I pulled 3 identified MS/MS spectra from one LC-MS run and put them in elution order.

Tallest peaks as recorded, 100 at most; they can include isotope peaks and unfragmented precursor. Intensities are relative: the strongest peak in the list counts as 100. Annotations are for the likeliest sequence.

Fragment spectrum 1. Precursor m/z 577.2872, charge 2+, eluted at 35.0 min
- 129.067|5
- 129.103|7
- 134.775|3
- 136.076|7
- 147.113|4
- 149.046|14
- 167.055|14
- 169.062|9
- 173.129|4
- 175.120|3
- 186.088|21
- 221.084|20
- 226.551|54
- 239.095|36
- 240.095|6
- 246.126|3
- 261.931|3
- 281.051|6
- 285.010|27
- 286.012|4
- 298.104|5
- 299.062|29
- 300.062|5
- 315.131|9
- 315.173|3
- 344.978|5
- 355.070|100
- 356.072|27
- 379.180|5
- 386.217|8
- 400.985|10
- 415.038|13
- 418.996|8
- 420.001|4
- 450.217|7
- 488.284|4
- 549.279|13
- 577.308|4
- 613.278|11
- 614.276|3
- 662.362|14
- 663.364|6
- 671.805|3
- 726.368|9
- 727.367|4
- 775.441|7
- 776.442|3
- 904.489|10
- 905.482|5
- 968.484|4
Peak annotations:
ion	m/z
y1 +R	175.12
y3 +GM[Oxidation]	379.18
y4 +A	450.22
y5 +Y	613.28
y6 +L	726.37
y8 +EL	968.48
b2 +GQ	186.09
b3 +E	315.13
y4-CH4SO	386.22
y5-CH4SO	549.28
y6-CH4SO	662.36
y8-CH4SO	904.49
b2-NH3	169.06
b3-NH3	298.10
imm(Y)	136.08
y5 13C	614.28
y6-CH4SO 13C	663.36
y6 13C	727.37
Suggested sequence: GQELLYAGM[Oxidation]R
Estimated probability: 0.99

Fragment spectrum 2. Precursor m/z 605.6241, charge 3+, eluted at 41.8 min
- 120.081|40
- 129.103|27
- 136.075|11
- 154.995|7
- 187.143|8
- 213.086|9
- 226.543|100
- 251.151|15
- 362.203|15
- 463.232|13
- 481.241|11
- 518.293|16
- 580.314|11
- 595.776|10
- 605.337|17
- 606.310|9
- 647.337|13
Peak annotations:
ion	m/z
y3 +TNK	362.20
y5 +GV	518.29
y6 +E	647.34
b2 +HL	251.15
b4 +ET	481.24
b5 +V	580.31
y1-H2O	129.10
b4-H2O	463.23
internal PD	213.09
imm(F)	120.08
Suggested sequence: HLETVPDNDFEGVTNK
Estimated probability: 0.90

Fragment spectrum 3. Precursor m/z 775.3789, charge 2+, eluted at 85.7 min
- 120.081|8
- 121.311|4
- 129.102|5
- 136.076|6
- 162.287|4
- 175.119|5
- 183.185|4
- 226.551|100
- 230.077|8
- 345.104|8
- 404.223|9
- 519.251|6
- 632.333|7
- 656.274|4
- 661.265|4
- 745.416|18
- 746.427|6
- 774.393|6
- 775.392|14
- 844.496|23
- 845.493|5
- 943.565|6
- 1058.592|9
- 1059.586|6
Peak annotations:
ion	m/z
y1 +R	175.12
y4 +TAG	404.22
y5 +D	519.25
y6 +I	632.33
y7 +L	745.42
y8 +V	844.50
y9 +V	943.57
y10 +D	1058.59
b2 +DN	230.08
b3 +D	345.10
imm(F)	120.08
y8 13C	845.49
Suggested sequence: DNDFDVVLIDTAGR
Estimated probability: 0.99

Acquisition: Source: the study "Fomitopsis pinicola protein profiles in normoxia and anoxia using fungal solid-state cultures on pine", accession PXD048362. The sample analysed here came from Fomitopsis pinicola. Proteins run briefly into SDS-PAGE, excised as a single band, trypsin digested; peptides analysed by LC-MS/MS on an Orbitrap (Q-Exactive HF / Exploris 480). For digestion, trypsin was used. Spectrometer: Orbitrap Exploris 480.